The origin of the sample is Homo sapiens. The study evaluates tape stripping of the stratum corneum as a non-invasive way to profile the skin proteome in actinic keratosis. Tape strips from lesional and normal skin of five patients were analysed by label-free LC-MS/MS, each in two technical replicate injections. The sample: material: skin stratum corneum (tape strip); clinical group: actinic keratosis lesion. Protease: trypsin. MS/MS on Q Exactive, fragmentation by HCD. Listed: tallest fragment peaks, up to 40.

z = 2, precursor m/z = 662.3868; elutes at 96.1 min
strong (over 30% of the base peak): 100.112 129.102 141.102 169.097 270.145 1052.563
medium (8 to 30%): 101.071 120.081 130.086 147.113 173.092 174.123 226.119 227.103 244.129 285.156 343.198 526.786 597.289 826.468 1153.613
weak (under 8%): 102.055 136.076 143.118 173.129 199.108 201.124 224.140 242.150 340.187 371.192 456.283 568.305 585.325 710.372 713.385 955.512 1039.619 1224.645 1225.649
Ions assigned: 101.07: imm(Q), 102.06: imm(E), 129.10: a1, 130.09: y1-NH3, 147.11: y1, 285.16: b2, 1039.62: y9
Proposed sequence: (cam)-VQIEHISSLIK 0.30
Precursor neutral mass: 1322.759 Da